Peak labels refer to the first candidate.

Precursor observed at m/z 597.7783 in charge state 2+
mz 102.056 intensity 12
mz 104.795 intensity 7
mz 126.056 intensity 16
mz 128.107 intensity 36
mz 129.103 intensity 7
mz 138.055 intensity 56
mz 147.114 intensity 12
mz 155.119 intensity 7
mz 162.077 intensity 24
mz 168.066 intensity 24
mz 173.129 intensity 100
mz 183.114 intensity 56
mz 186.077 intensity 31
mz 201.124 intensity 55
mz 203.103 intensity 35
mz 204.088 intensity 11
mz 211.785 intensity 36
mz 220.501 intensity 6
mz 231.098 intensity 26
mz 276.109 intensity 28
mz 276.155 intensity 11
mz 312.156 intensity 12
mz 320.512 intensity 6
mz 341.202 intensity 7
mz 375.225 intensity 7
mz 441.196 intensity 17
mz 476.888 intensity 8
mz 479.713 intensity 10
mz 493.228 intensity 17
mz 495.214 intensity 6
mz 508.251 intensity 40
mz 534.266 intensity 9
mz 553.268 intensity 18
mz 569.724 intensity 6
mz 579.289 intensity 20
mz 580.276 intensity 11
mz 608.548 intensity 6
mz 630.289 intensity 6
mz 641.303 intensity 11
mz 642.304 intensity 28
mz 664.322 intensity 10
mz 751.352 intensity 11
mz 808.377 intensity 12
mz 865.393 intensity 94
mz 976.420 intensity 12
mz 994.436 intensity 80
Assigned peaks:
ion	m/z
E immonium	102.056
y1-H2O	129.103
y1	147.114
a2	173.129
b2-H2O	183.114
b2	201.124
internal TE-CO	203.103
internal TE	231.098
y2	276.155
b3-H2O	312.156
y3	375.225
y6	664.322
y7	751.352
y8	808.377
y9	865.393
y10-H2O	976.420
y10	994.436
Suggested sequence: VTEGGSSSDVEK [99%]
Calculated monoisotopic mass: 1193.5412 Da; Error: +0.7 ppm; Share of listed intensity explained: 52%; Bond coverage: 8 of 11; Protein match: Uncharacterized membrane protein YrrS (yrrS, O32031); Location: 127-138

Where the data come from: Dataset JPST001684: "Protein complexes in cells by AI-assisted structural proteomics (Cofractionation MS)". The sample was obtained from Bacillus subtilis subsp. subtilis str. 168. Sample conditions: strain: 168. The sample was digested using trypsin. Run on Q Exactive.